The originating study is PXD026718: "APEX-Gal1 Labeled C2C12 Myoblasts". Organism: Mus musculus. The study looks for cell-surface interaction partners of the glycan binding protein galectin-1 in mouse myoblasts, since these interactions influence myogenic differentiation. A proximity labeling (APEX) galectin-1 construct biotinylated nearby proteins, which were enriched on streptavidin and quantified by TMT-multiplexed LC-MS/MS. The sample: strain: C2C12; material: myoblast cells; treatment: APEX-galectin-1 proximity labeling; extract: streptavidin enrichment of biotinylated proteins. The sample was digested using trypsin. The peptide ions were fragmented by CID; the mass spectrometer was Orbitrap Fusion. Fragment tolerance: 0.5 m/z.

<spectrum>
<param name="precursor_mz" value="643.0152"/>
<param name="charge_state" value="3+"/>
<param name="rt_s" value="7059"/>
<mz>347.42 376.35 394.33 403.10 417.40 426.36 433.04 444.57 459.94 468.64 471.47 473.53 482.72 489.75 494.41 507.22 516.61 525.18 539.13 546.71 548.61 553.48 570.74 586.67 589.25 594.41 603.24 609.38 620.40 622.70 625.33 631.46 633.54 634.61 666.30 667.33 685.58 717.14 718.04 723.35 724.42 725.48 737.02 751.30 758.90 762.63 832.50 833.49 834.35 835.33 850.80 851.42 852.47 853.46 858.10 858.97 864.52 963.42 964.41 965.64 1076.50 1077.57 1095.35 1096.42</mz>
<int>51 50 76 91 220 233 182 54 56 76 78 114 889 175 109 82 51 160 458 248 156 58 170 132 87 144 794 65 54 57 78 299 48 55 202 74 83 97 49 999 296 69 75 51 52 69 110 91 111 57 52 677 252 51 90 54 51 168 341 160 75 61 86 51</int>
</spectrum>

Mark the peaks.
- y8++, 426.36
- y9++, 482.72
- y4, 494.41
- b7++, 539.13
- y10++, 548.61
- b8++, 603.24
- y5, 609.38
- b9++, 631.46
- y6, 666.30
- b4, 685.58
- y7, 723.35
- y7 13C, 724.42
- b5, 832.50
- y8-NH3, 834.35
- y8-NH3 13C, 835.33
- y8, 851.42
- y8 13C, 852.47
- y13++, 858.10
- b6, 963.42
- y9, 964.41
- b7, 1076.50
- b7 13C, 1077.57

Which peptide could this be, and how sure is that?
VIK[TMT6plex]DFMIQGGDFTAR
Certainty: 0.99

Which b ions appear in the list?
b4, b5, b6, b7, b8 and b9.

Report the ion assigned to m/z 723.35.
m/z 723.35 is assigned as y7, that is, the last 7 residues (GGDFTAR), charge 1+.

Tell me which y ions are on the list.
y4, y5, y6, y7, y8, y9, y10 and y13.

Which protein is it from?
Peptidyl-prolyl cis-trans isomerase C (Ppic, P30412), residues 90 to 104.